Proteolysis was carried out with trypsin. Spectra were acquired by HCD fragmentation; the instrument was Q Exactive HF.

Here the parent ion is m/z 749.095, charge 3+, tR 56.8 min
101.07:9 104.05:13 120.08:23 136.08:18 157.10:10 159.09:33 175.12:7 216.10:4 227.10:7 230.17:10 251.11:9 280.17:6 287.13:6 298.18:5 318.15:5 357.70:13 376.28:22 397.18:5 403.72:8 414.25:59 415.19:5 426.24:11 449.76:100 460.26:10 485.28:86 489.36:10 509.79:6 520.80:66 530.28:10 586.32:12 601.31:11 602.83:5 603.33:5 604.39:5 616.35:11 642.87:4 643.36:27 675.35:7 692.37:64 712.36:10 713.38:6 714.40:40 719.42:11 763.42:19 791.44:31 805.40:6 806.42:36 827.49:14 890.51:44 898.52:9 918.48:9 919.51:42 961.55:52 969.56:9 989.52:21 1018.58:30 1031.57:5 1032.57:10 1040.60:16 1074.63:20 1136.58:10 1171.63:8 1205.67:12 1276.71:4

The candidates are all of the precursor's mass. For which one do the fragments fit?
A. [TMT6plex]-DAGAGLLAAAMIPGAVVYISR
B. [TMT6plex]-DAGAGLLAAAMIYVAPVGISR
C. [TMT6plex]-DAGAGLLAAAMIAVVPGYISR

The peptide is [TMT6plex]-DAGAGLLAAAMIAVVPGYISR (C). Count of matched b and y ions: 13 for A, 13 for B and 16 for C.

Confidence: 98%
Fragment matches:
mz,ion
692.37,y6
961.55,y9
890.51,y8
714.40,b6
791.44,y7
1074.63,y10
136.08,immonium Y
1040.60,b10
827.49,b7
104.05,immonium M
1205.67,y11
601.31,b5
230.17,whole tag
969.56,b9
898.52,b8
1171.63,b11
175.12,y1
675.35,y6-17
603.33,y11^2
318.15,int. PGY
1276.71,y12